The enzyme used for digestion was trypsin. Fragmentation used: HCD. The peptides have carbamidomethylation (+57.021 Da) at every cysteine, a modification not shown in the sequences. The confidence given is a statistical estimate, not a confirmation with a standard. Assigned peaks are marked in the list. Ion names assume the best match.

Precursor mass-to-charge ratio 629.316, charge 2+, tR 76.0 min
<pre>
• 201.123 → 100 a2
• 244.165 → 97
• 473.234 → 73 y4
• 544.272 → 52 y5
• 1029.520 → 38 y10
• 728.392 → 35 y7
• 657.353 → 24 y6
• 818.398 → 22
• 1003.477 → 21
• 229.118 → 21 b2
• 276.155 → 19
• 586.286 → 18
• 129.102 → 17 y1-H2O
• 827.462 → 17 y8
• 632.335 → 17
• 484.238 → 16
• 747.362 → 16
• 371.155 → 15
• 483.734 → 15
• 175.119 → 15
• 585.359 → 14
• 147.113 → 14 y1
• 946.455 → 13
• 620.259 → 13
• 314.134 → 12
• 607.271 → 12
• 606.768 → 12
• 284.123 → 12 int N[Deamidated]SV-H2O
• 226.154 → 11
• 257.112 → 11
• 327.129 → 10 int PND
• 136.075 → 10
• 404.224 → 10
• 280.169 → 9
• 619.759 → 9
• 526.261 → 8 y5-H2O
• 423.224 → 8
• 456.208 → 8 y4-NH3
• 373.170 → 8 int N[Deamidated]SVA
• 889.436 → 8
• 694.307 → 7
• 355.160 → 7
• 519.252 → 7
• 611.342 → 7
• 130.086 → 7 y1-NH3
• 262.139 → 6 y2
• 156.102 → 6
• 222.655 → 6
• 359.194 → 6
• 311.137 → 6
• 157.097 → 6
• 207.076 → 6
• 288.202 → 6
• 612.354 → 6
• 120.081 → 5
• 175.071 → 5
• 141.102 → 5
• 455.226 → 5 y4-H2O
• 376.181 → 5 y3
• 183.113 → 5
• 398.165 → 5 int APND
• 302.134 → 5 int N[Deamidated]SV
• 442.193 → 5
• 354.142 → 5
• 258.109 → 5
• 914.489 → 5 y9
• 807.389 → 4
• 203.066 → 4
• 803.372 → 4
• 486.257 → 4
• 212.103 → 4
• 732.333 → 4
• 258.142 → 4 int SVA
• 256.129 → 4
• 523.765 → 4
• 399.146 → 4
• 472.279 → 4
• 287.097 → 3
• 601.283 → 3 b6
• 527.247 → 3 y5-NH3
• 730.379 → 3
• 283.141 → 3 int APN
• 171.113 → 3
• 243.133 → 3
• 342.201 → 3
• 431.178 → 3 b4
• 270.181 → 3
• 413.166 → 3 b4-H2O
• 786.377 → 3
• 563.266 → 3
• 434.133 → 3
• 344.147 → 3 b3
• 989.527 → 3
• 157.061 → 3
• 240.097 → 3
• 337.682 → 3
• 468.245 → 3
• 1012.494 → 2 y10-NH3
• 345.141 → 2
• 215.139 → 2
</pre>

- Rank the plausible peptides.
  DIN[Deamidated]SVAIAPNDK
ID confidence: 0.99
Competing matches: nothing close

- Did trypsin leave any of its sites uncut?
  No missed cleavages.

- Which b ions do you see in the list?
  b2, b3, b4 and b6.